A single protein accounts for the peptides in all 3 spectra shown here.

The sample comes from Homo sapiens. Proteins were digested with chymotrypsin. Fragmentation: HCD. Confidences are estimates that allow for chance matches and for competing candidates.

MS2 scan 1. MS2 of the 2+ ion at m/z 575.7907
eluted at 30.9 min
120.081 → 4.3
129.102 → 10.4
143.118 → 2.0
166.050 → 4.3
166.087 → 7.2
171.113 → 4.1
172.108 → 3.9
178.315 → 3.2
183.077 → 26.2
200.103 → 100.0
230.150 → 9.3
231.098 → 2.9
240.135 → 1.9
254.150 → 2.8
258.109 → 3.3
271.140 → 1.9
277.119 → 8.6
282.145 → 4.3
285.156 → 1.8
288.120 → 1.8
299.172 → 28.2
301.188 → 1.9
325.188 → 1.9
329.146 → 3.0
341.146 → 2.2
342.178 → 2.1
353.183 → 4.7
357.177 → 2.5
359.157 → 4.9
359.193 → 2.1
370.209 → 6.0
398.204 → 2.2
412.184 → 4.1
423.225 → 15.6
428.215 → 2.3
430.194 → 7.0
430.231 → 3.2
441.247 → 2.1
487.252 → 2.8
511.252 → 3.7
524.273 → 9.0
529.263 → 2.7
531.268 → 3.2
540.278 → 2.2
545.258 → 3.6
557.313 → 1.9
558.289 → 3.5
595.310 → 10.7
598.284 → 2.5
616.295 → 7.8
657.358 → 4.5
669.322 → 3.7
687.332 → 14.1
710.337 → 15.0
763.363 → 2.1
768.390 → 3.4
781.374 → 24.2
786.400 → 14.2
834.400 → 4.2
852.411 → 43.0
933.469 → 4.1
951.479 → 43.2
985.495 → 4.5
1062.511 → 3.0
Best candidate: AQVAAN(+0.98)ATKEF (prob. 99%)
Fragment annotation:
  120.081 Imm-F
  143.118 int. VA-28
  166.087 y1
  171.113 int. VA
  172.108 a2
  183.077 b2-17
  200.103 b2
  230.150 int. TK
  258.109 int. AAN(+0.98)
  277.119 y2-18
  282.145 b3-17
  288.120 int. N(+0.98)AT
  299.172 b3
  301.188 int. ATK
  329.146 int. AAN(+0.98)A
  353.183 b4-17
  357.177 int. VAAN(+0.98)
  359.157 int. AN(+0.98)AT
  359.193 int. TKE
  370.209 b4
  423.225 y3
  430.231 int. ATKE
  441.247 b5
  524.273 y4
  531.268 y10-18^2
  540.278 y10^2
  595.310 y5
  710.337 y6
  763.363 y7-18
  781.374 y7
  834.400 y8-18
  852.411 y8
  933.469 y9-18
  951.479 y9
  985.495 b10
  1062.511 y10-17

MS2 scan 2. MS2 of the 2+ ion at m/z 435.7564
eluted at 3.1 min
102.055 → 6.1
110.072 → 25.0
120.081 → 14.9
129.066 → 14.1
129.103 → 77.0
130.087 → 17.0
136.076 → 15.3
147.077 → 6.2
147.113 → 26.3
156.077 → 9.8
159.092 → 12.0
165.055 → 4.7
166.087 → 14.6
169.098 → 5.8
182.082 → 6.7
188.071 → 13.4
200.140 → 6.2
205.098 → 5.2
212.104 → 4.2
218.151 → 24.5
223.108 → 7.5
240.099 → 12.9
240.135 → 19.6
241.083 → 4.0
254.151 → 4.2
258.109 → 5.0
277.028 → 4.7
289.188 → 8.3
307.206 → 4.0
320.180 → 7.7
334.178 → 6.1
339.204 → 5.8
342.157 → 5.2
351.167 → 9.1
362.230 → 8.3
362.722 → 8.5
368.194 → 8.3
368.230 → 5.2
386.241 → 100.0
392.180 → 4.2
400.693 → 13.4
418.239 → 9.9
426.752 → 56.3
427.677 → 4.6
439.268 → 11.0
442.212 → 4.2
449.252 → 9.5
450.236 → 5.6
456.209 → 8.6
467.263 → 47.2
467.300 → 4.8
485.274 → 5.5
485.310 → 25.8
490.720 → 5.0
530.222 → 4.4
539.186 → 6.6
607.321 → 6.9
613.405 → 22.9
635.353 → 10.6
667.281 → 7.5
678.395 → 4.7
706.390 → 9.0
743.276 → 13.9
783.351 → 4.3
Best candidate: EQKVPAAK (prob. 99%)
Fragment annotation:
  102.055 a1
  129.103 y1-18
  130.087 y1-17
  147.113 y1
  169.098 int. PA
  200.140 y2-18
  218.151 y2
  240.099 b2-18
  240.135 int. PAA
  241.083 b2-17
  258.109 b2
  289.188 y3
  307.206 y6^2
  339.204 int. VPAA
  362.722 y7-17^2
  368.194 b3-18
  368.230 y4-18
  386.241 y4
  426.752 parent-18^2
  467.263 b4-18
  485.274 b4
  485.310 y5
  613.405 y6
  635.353 b6-18
  706.390 b7-18

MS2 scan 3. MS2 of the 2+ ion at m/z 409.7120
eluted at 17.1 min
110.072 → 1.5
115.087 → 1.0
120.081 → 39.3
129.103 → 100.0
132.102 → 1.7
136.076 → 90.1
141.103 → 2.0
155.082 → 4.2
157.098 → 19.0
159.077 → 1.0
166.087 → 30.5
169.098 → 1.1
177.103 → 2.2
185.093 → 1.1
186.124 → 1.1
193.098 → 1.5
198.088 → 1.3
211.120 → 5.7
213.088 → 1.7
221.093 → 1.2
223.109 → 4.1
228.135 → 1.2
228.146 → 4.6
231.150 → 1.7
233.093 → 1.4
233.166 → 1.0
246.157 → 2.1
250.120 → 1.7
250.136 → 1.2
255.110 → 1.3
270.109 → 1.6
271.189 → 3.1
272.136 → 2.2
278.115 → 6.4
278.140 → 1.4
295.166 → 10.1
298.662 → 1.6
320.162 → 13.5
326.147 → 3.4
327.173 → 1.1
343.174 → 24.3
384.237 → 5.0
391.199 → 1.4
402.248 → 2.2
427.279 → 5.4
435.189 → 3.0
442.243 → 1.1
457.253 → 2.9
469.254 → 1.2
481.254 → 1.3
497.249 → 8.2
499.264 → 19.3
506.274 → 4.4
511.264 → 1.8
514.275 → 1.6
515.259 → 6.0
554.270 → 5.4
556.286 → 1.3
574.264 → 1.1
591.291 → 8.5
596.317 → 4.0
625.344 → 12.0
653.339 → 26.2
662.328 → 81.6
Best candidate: GVARDPGF (prob. 99%)
Fragment annotation:
  120.081 Imm-F
  129.103 a2
  155.082 int. PG
  157.098 b2
  166.087 y1
  185.093 int. DP-28
  213.088 int. DP
  223.109 y2
  228.135 b3
  228.146 int. AR
  250.136 b5^2
  270.109 int. DPG
  272.136 int. RD
  298.662 b6^2
  320.162 y3
  327.173 b7^2
  343.174 int. ARD
  384.237 b4
  435.189 y4
  442.243 int. VARD
  481.254 b5-18
  499.264 b5
  574.264 y5-17
  591.291 y5
  596.317 b6
  625.344 a7
  653.339 b7
  662.328 y6

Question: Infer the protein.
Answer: N-acetylmuramoyl-L-alanine amidase (PGLYRP2, Q96PD5).

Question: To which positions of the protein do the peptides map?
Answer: EQKVPAAK (38-45), GVARDPGF (307-314), AQVAANATKEF (362-372).

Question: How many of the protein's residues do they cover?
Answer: Covered: 27 of 576 residues = 5%.